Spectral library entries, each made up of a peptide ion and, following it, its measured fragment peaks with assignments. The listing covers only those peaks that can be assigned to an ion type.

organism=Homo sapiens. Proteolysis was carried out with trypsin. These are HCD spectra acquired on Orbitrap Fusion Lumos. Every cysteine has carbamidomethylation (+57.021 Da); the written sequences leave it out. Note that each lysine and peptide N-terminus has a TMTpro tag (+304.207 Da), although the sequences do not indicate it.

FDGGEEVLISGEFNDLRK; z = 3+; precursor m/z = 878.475
{120.081, 10} = Imm-F
{305.215, 25} = tag ion
{360.756, 73} = y(3)^2
{451.320, 60} = y(1)
{452.282, 34} = b(1)
{548.826, 16} = y(6)^2
{567.310, 57} = b(2)
{681.347, 13} = b(4)
{685.372, 12} = y(9)^2
{720.505, 43} = y(3)
{741.916, 11} = y(10)^2
{798.456, 17} = y(11)^2
{810.397, 24} = b(5)
{847.990, 17} = y(12)^2
{872.467, 16} = precursor-18^3
{872.801, 32} = precursor-17^3
{912.514, 15} = y(13)^2
{939.437, 98} = b(6)
{1034.056, 58} = y(16)^2
{1038.506, 59} = b(7)
{1096.637, 24} = y(6)
{1151.589, 69} = b(8)
{1264.672, 28} = b(9)
{1282.703, 36} = y(8)
{1351.706, 11} = b(10)
{1369.738, 100} = y(9)
{1482.821, 57} = y(10)
{1595.907, 39} = y(11)
{1694.978, 15} = y(12)
{1913.901, 12} = b(15)
Estimated confidence: very strong, 99%

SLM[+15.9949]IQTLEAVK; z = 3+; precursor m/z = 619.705
{305.214, 15} = tag ion
{451.320, 100} = y(1)
{505.331, 22} = b(2)
{550.389, 39} = y(2)
{588.369, 8} = b(3)-64
{621.426, 35} = y(3)
{652.366, 63} = b(3)
{732.458, 6} = y(4)-18
{750.468, 27} = y(4)
{765.450, 33} = b(4)
{863.552, 12} = y(5)
{893.507, 16} = b(5)
{964.600, 8} = y(6)
{976.545, 13} = b(6)-18
{994.556, 10} = b(6)
Estimated confidence: very strong, 99%

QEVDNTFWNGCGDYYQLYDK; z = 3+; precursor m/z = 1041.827
{120.081, 15} = Imm-F
{136.076, 25} = Imm-Y
{159.092, 29} = Imm-W
{214.155, 3} = internal QL-28
{218.059, 5} = internal GC
{242.150, 3} = internal QL
{292.129, 12} = internal YQ
{299.139, 6} = internal YY-28
{301.130, 3} = internal WN
{305.215, 9} = tag ion
{327.134, 3} = internal YY
{332.103, 4} = internal NGC
{333.087, 10} = internal CGD
{334.155, 3} = internal FW
{336.120, 4} = internal GDY
{358.151, 6} = internal WNG
{390.108, 8} = internal GCGD
{405.214, 4} = internal YQL
{433.274, 16} = b(1)
{451.321, 59} = y(1)
{455.193, 5} = internal YYQ
{476.775, 4} = y(5)-18^2
{534.321, 3} = a(2)
{562.316, 25} = b(2)
{566.348, 68} = y(2)
{633.390, 4} = a(3)
{661.385, 30} = b(3)
{711.400, 3} = y(3)-18
{729.411, 100} = y(3)
{776.412, 35} = b(4)
{842.495, 60} = y(4)
{890.455, 31} = b(5)
{952.541, 6} = y(5)-18
{953.529, 17} = y(5)-17
{963.507, 8} = a(6)
{970.553, 29} = y(5)
{973.492, 25} = b(6)-18
{991.502, 50} = b(6)
{1110.576, 13} = a(7)
{1120.559, 24} = b(7)-18
{1133.616, 25} = y(6)
{1138.570, 74} = b(7)
{1279.644, 3} = y(7)-17
{1280.653, 4} = y(7)-17 13C
{1307.628, 4} = b(8)-17
{1324.650, 26} = b(8)
{1411.706, 5} = y(8)
{1421.672, 5} = b(9)-17
{1438.692, 20} = b(9)
{1468.727, 9} = y(9)
{1495.715, 6} = b(10)
{1628.752, 3} = y(10)
{1655.738, 3} = b(11)
{1656.745, 3} = b(11) 13C
{1685.778, 4} = y(11)
{1686.783, 5} = y(11) 13C
{1799.823, 3} = y(12)
{1800.826, 4} = y(12) 13C
{1810.766, 3} = b(13)-17
{1827.788, 4} = b(13)
Estimated confidence: very strong, 99%

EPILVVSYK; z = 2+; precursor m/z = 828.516
{305.214, 10} = tag ion
{324.228, 11} = internal PIL
{406.262, 16} = a(1)
{423.296, 11} = internal PILV
{434.257, 100} = b(1)
{451.320, 23} = y(1)
{522.365, 4} = internal PILVV
{531.310, 5} = b(2)
{614.383, 18} = y(2)
{616.399, 10} = a(3)
{644.394, 27} = b(3)
{701.416, 49} = y(3)
{729.483, 4} = a(4)
{757.478, 35} = b(4)
{800.484, 42} = y(4)
{819.510, 3} = precursor-18^2
{856.547, 35} = b(5)
{899.553, 23} = y(5)
{955.615, 24} = b(6)
{1012.636, 20} = y(6)
{1024.636, 5} = b(7)-18
{1042.646, 9} = b(7)
{1187.700, 6} = b(8)-18
{1222.773, 51} = y(8)
Estimated confidence: very strong, 99%

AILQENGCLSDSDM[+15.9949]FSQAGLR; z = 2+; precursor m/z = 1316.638
{158.092, 3} = y(1)-17
{175.119, 24} = y(1)
{271.176, 3} = y(2)-17
{305.214, 18} = tag ion
{345.224, 12} = y(3)
{348.256, 24} = a(1)
{376.251, 100} = b(1)
{416.261, 10} = y(4)
{461.341, 15} = a(2)
{489.335, 90} = b(2)
{544.320, 12} = y(5)
{574.425, 7} = a(3)
{602.419, 60} = b(3)
{631.352, 11} = y(6)
{702.483, 9} = a(4)
{730.478, 38} = b(4)
{778.420, 13} = y(7)
{831.526, 6} = a(5)
{859.520, 32} = b(5)
{861.457, 50} = y(8)-64
{925.455, 19} = y(8)
{945.574, 3} = a(6)
{973.563, 17} = b(6)
{976.482, 5} = y(9)-64
{1030.583, 8} = b(7)
{1063.515, 49} = y(10)-64
{1127.514, 19} = y(10)
{1162.620, 6} = a(8)
{1178.541, 9} = y(11)-64
{1190.613, 11} = b(8)
{1265.575, 12} = y(12)-64
{1266.575, 14} = y(12)-64 13C
{1284.639, 23} = precursor-64^2
{1303.708, 6} = b(9)
{1308.131, 5} = precursor-17^2
{1308.627, 14} = precursor-17^2 13C
{1329.573, 9} = y(12)
{1378.658, 9} = y(13)-64
{1488.739, 5} = b(11)-17
{1505.759, 10} = b(11)
{1506.762, 17} = b(11) 13C
{1538.686, 4} = y(14)-64
{1539.685, 4} = y(14)-64 13C
{1595.712, 15} = y(15)-64
{1596.717, 18} = y(15)-64 13C
{1659.702, 4} = y(15)
{1660.719, 7} = y(15) 13C
{1707.818, 7} = b(13)
{1708.817, 11} = b(13) 13C
{1838.803, 8} = y(17)-64
{1966.854, 7} = y(18)-64
{1967.859, 12} = y(18)-64 13C
Estimated confidence: very strong, 99%